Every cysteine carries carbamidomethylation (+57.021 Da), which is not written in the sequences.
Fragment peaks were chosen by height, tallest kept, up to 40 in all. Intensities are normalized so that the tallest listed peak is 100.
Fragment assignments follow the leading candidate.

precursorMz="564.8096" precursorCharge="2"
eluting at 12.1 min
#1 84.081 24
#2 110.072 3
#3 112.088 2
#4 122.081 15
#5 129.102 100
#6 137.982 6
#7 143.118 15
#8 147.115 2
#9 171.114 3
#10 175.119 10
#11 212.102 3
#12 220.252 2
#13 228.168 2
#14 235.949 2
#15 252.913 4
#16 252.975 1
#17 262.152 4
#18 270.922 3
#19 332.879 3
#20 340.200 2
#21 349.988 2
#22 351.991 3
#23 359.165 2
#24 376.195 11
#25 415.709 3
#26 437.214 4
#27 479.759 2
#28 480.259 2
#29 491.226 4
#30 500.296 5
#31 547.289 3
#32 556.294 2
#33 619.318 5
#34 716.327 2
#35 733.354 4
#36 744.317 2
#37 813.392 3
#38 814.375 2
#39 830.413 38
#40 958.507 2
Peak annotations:
* 175.119 = y1
* 262.152 = y2
* 376.195 = y3
* 491.226 = y4
* 619.318 = y5
* 733.354 = y6
* 830.413 = y7
* 415.709 = y7(2+)
* 958.507 = y8
* 479.759 = y8(2+)
* 171.114 = b2
* 359.165 = y3-NH3
* 716.327 = y6-NH3
* 813.392 = y7-NH3
* 143.118 = a2
* 556.294 = parent-NH3(2+)
* 340.200 = internal KPN
* 84.081 = immonium K-NH3
* 112.088 = immonium R-NH3
* 480.259 = y8(2+) isotope
Peptide call: AVKPNKDNSR (99%)
Modifications: none; Elemental formula: C46H81N17O16; Error: -0.1 ppm; Explained intensity: 46%; Bond coverage: 8 of 9; Source protein: Ras/Rap GTPase-activating protein SynGAP (Syngap1, F6SEU4); Location: 249-258; Stretches of unproven order: A1-V2

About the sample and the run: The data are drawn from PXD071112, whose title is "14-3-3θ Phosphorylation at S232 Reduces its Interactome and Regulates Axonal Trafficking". Material from Mus musculus was analysed. Recorded for this sample: material: cerebral cortex; genotype: 14-3-3θ S232A knock-in; sex: female; time: 3 months of age; extract: anti-14-3-3θ immunoprecipitation. Digest: trypsin. MS/MS on LTQ Orbitrap Velos, fragmentation by HCD.